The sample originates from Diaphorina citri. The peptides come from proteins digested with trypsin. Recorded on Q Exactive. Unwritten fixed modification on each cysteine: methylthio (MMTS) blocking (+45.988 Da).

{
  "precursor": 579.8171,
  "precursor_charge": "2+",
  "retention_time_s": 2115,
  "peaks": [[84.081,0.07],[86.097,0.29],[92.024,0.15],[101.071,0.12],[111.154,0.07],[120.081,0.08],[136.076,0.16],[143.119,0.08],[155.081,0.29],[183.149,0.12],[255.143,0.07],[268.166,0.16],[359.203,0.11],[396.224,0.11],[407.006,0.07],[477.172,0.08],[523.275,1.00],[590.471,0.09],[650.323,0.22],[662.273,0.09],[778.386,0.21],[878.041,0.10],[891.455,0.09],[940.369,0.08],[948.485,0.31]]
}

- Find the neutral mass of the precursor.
  Computed: 1157.620 Da. Method: (m/z − 1.00728) × 2.

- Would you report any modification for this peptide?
  None to report.

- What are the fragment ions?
  359.203	y3
650.323	y5
778.386	y6
891.455	y7
948.485	y8
523.275	y9++
268.166	b3
255.143	y2-NH3
183.149	a2
155.081	int PG
396.224	int PGLQ
86.097	immonium L/I
101.071	immonium Q
136.076	immonium Y

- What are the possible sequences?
  LPGLQQYSPR
Reliability: 0.99

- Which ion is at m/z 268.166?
  It is b3 at m/z 268.166: the first 3 residues (LPG), charge 1+.